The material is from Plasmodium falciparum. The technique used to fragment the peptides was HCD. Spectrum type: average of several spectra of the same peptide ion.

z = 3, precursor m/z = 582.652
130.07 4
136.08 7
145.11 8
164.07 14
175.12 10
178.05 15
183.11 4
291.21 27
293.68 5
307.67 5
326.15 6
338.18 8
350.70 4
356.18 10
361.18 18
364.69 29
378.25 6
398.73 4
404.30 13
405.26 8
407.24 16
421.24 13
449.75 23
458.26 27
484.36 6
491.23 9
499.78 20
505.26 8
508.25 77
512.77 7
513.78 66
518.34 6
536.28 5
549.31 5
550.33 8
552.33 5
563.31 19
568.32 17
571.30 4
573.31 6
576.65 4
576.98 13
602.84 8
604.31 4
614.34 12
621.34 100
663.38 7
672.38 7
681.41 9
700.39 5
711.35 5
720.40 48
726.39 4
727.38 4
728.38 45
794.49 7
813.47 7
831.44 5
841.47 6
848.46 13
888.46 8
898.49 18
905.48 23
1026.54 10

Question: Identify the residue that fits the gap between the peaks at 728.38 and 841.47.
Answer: A gap of 113.09 fits leucine or isoleucine (L/I), residue mass 113.08.

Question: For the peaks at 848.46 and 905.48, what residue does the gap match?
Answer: Observed difference: 57.02. Matching residue: glycine (G). Residue mass: 57.02.

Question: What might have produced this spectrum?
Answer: [iTRAQ4plex]-RPSENLGQVLFGER
Probability correct: 99%
Not ruled out: n/a

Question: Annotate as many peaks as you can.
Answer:
y(1): 175.12
y(3): 361.18
y(4): 508.25
y(5): 621.34
y(6): 720.40
y(7): 848.46
y(8): 905.48
b(4): 614.34
b(4)++: 307.67
b(5): 728.38
b(5)++: 364.69
b(6): 841.47
b(6)++: 421.24
b(7): 898.49
b(7)++: 449.75
b(8): 1026.54
b(8)++: 513.78
b(9)++: 563.31
y(4)-NH3: 491.23
y(5)-NH3: 604.31
y(7)-NH3: 831.44
y(8)-NH3: 888.46
b(5)-NH3: 711.35
b(5)-NH3++: 356.18
b(8)-NH3++: 505.26
a(5): 700.39
a(6): 813.47
precursor-H2O+++: 576.65
precursor-NH3+++: 576.98
intact tag: 145.11

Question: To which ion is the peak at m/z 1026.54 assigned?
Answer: m/z 1026.54 represents b(8), namely the first 8 residues (RPSENLGQ), charge 1+.

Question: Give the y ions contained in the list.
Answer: y1, y3, y4, y5, y6, y7 and y8.

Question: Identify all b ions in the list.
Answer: b4, b5, b6, b7, b8 and b9.